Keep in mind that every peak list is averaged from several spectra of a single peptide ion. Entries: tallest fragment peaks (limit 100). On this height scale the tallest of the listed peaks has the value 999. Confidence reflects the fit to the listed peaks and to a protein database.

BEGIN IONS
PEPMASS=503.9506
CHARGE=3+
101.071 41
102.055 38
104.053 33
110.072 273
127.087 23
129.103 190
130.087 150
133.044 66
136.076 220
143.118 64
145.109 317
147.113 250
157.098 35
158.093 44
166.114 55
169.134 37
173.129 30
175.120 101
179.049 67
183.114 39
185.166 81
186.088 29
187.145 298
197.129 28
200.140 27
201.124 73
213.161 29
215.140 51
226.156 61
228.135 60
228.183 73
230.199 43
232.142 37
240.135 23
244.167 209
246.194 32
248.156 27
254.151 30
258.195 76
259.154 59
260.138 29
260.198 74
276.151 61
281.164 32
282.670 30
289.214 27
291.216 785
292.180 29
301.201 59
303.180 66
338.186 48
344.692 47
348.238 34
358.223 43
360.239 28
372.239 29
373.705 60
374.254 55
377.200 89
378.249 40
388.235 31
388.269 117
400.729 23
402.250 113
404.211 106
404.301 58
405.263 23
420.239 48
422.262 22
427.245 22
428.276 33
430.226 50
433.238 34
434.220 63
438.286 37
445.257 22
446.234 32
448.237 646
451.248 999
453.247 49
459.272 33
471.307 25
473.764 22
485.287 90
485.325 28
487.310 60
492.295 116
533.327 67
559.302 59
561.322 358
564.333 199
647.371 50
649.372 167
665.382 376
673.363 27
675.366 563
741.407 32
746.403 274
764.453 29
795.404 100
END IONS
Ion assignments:
ion	m/z
y1	291.216
y2	451.248
y3	564.333
y3²⁺	282.670
y4	665.382
y5	764.453
b1	276.151
b2	377.200
b3	448.237
b4	561.322
b5	675.366
b6	746.403
y2-H2O	433.238
y2-NH3	434.220
y4-H2O	647.371
b3-H2O	430.226
a1	248.156
a3	420.239
a4	533.327
NA-CO internal	158.093
VT-CO internal	173.129
VT-H2O internal	183.114
NA internal	186.088
TI-CO internal	187.145
TI-H2O internal	197.129
IN-CO internal	200.140
VT internal	201.124
TI internal	215.140
IN internal	228.135
immonium M	104.053
immonium C(cam)	133.044
tag ion	145.109
Ranking:
1. [+144.1021]-MTAINAVTIC[+57.0215]K[+144.1021] [almost certain, 99%]
Modified residues: an iTRAQ 4-plex tag on the N-terminus, carbamidomethylation on C10 and an iTRAQ 4-plex tag on K11; Molecular formula: C59[13C]6H116N16[15N]2O18S2; Calculated monoisotopic mass: 1508.8298 Da; Bond coverage: 10 of 10; Protein's organism: Plasmodium falciparum; Residues the ladder does not order: none

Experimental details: In terms of species, the sample is from Plasmodium falciparum. MS/MS fragmentation: HCD.